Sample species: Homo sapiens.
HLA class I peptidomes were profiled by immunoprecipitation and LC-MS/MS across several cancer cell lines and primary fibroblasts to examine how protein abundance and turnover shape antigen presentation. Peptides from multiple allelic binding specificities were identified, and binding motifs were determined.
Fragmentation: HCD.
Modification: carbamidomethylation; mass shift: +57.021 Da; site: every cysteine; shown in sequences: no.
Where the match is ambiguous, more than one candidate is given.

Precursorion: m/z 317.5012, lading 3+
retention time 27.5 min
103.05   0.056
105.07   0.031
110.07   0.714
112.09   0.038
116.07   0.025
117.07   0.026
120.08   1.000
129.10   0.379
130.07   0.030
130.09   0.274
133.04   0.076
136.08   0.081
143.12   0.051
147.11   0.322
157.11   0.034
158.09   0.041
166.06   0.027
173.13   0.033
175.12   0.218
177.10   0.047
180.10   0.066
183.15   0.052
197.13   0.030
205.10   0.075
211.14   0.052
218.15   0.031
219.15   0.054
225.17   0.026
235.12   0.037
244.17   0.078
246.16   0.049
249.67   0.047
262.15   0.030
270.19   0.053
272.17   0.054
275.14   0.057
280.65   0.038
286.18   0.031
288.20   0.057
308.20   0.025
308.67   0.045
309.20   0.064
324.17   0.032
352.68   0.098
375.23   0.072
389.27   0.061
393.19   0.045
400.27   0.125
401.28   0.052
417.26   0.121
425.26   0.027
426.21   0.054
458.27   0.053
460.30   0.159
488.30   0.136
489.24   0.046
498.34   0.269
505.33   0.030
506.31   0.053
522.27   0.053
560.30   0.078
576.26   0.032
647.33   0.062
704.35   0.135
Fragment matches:
147.11  y1
400.27  y3
560.30  y4
280.65  y4++
647.33  y5
324.17  y5++
704.35  y6
352.68  y6++
426.21  y7++
129.10  y1-H2O
130.09  y1-NH3
286.18  y2-NH3
219.15  a2
112.09  imm. R-NH3
120.08  imm. F
133.04  imm. C(cam)
Best match: VFGSCPRK
Chance of being right: 0.99
Close rivals: nothing close
Modifications: only the fixed ones; Elemental formula: C41H67N13O11S; Intensity explained: 44%; Protein match: Proteasome assembly chaperone 1 (PSMG1, O95456); Position in protein: 153-160; Measured neutral mass: 949.482 Da; Order not shown by the fragments: P6-R7